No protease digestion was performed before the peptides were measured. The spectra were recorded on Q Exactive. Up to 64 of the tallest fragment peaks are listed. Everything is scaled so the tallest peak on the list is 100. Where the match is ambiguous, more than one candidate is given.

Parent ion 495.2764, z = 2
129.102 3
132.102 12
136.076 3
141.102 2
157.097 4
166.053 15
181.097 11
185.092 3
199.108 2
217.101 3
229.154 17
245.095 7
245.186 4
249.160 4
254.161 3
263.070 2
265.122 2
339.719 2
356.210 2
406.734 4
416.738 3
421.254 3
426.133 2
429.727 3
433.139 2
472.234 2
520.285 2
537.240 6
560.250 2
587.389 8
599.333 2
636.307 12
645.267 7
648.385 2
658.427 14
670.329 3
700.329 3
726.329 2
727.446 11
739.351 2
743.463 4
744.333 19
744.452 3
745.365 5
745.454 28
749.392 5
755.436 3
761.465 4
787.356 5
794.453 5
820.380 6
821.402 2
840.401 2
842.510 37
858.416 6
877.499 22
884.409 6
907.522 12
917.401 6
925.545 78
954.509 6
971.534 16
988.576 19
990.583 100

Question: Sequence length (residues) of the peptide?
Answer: 9 residues in total.

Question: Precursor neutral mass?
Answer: With 1.00728 as the proton mass, (m/z − 1.00728) × 2 = 988.538 Da.

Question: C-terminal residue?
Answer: Leucine or isoleucine, written L/I.

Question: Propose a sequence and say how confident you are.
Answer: M(ox)PSASRVIL
Certainty: firm

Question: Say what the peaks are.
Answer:
| m/z | ion |
|---|---|
| 842.510 | y8 |
| 745.454 | y7 |
| 658.427 | y6 |
| 132.102 | y1 |
| 181.097 | b2-CH4SO |
| 727.446 | y7-H2O |
| 587.389 | y5 |
| 245.095 | b2 |
| 794.453 | b8-CH4SO |
| 745.365 | b7 |
| 245.186 | y2 |
| 429.727 | b8++ |
| 217.101 | a2 |

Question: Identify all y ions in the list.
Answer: y1, y2, y5, y6, y7 and y8.

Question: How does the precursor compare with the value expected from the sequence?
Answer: Theoretical m/z 495.2761; mass error +0.7 ppm.